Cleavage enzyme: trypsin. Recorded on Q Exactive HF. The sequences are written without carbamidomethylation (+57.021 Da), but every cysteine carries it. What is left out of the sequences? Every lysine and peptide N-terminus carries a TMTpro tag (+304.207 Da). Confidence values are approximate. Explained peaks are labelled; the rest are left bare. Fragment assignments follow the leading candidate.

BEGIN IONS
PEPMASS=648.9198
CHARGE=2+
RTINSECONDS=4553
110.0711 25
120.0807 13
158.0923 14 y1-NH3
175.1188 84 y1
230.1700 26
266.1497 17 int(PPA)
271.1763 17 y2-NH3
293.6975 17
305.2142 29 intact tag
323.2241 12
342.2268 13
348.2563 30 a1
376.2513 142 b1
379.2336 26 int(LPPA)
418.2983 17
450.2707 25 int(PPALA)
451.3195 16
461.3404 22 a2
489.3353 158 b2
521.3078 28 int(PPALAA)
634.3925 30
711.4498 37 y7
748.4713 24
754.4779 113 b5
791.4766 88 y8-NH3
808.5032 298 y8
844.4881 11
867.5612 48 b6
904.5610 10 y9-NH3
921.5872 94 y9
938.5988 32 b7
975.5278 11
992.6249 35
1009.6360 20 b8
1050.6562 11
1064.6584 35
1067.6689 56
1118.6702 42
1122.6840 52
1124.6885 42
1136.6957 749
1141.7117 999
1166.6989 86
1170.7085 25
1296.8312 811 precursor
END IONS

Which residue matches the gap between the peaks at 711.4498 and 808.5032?
The spacing of 97.0534 matches proline (P), whose residue mass is 97.0528.

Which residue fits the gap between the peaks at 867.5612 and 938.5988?
Observed difference: 71.0376. Matching residue: alanine (A). Residue mass: 71.0371.

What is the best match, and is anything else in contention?
ALPPALAALR [99%]

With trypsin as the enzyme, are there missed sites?
Zero missed sites.

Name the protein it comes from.
Geranylgeranyl transferase type-2 subunit alpha (Rabggta, Q08602), residues 477 to 486.

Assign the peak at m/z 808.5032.
The annotation at m/z 808.5032 is y8, which stands for the last 8 residues (PPALAALR), charge 1+.

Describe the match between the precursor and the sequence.
From the calculated m/z, 648.9198, an error of 0.0 ppm follows.